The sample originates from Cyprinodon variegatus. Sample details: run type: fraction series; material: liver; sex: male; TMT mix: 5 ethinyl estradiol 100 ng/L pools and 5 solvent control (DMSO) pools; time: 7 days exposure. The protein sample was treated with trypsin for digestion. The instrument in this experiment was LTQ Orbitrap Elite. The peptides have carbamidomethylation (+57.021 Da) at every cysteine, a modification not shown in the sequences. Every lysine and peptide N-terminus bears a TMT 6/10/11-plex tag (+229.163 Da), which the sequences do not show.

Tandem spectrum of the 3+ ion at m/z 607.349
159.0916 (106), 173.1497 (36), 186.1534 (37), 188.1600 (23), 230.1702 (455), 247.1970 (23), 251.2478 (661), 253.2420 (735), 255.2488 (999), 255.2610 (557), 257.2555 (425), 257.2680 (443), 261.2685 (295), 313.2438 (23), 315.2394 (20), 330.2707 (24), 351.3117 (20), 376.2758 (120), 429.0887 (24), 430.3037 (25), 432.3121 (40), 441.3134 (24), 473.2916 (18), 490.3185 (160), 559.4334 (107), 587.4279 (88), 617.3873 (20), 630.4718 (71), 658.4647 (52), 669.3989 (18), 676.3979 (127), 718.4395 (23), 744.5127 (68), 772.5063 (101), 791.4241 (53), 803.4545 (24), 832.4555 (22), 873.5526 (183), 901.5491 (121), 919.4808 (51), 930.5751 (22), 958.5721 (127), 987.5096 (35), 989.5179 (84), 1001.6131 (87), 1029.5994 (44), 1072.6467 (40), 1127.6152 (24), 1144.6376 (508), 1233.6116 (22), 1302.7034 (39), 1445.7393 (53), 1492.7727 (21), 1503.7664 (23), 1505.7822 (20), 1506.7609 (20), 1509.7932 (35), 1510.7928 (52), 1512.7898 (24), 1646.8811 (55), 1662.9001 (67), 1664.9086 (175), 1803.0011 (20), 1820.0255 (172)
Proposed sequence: KANEGADWNK (confidence 99%)
Share of listed intensity explained: 35%; Organism: Cyprinodon variegatus; Neutral mass: 1819.025 Da
Marked peaks:
159.0916 106 imm. W
173.1497 36 none
186.1534 37 none
188.1600 23 none
230.1702 455 cleaved tag
247.1970 23 none
251.2478 661 none
253.2420 735 none
255.2488 999 none
255.2610 557 none
257.2555 425 none
257.2680 443 none
261.2685 295 none
313.2438 23 none
315.2394 20 none
330.2707 24 none
351.3117 20 none
376.2758 120 y1
429.0887 24 none
430.3037 25 none
432.3121 40 none
441.3134 24 none
473.2916 18 y2-NH3
490.3185 160 y2
559.4334 107 a1
587.4279 88 b1
617.3873 20 none
630.4718 71 a2
658.4647 52 b2
669.3989 18 none
676.3979 127 y3
718.4395 23 none
744.5127 68 a3
772.5063 101 b3
791.4241 53 y4
803.4545 24 none
832.4555 22 none
873.5526 183 a4
901.5491 121 b4
919.4808 51 y6
930.5751 22 a5
958.5721 127 b5
987.5096 35 none
989.5179 84 none
1001.6131 87 a6
1029.5994 44 b6
1072.6467 40 none
1127.6152 24 b7-NH3
1144.6376 508 b7
1233.6116 22 y9
1302.7034 39 none
1445.7393 53 none
1492.7727 21 none
1503.7664 23 none
1505.7822 20 none
1506.7609 20 none
1509.7932 35 none
1510.7928 52 none
1512.7898 24 none
1646.8811 55 none
1662.9001 67 none
1664.9086 175 none
1803.0011 20 none
1820.0255 172 p